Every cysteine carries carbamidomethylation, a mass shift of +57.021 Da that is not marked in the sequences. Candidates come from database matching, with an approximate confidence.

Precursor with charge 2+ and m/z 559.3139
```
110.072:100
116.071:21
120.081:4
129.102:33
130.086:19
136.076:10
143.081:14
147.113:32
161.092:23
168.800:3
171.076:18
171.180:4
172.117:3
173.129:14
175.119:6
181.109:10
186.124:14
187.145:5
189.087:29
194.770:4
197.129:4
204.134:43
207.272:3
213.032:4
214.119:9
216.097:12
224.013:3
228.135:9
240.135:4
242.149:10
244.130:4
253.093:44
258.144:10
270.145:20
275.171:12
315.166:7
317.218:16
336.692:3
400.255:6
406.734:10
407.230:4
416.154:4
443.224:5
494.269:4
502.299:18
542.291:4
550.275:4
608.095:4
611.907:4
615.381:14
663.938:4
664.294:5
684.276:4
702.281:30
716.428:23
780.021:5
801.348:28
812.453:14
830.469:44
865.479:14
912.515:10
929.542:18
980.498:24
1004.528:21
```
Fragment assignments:
147.11	y1
275.17	y2
502.30	y4
615.38	y5
716.43	y6
830.47	y7
929.54	y8
189.09	b2
129.10	y1-H2O
130.09	y1-NH3
258.14	y2-NH3
406.73	y7-H2O++
407.23	y7-NH3++
912.52	y8-NH3
171.08	b2-H2O
270.15	b3-H2O
161.09	a2
315.17	internal TVN
443.22	internal NTIN
Interpretation: STVNTINIQK
Assignment confidence: 99%
Mods: none
Chemical formula: C47H84N14O17
Monoisotopic mass: 1116.6139 Da
Mass error: -0.6 ppm
Intensity explained: 38%
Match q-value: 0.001
Protein: Uncharacterized protein tnxba isoform X1 (tnxba, A0AC58HJB9)
Protein's organism: Danio rerio

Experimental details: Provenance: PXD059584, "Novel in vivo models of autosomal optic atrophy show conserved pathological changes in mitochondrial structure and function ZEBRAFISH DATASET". The sample was sourced from Danio rerio. The sample: material: larval heads. Protein cleavage by trypsin. The spectra were recorded on Q Exactive. Peaks come from MaxQuant's processed lists, in which most multiply charged fragments are given as 1+.